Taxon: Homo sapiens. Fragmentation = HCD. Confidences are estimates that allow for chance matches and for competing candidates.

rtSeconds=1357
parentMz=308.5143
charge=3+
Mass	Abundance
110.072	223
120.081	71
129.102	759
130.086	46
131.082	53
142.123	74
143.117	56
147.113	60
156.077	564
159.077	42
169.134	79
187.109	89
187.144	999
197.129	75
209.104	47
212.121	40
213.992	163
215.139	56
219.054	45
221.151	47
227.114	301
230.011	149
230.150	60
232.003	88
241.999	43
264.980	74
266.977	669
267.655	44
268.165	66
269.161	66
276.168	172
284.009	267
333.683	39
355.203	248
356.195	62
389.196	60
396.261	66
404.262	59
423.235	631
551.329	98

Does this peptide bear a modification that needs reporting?
No, none to report.

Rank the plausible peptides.
1. TIGTKPVAH [98%]

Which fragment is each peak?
{"110.072": "imm H", "131.082": "internal GT-CO", "156.077": "y(1)", "159.077": "internal GT", "187.144": "a(2)", "197.129": "b(2)-H2O", "209.104": "y(2)-H2O", "212.121": "y(4)++", "215.139": "b(2)", "227.114": "y(2)", "230.150": "internal TK", "267.655": "y(5)-NH3++", "268.165": "internal PVA", "276.168": "y(5)++", "355.203": "y(7)++", "396.261": "internal KPVA", "423.235": "y(4)", "551.329": "y(5)"}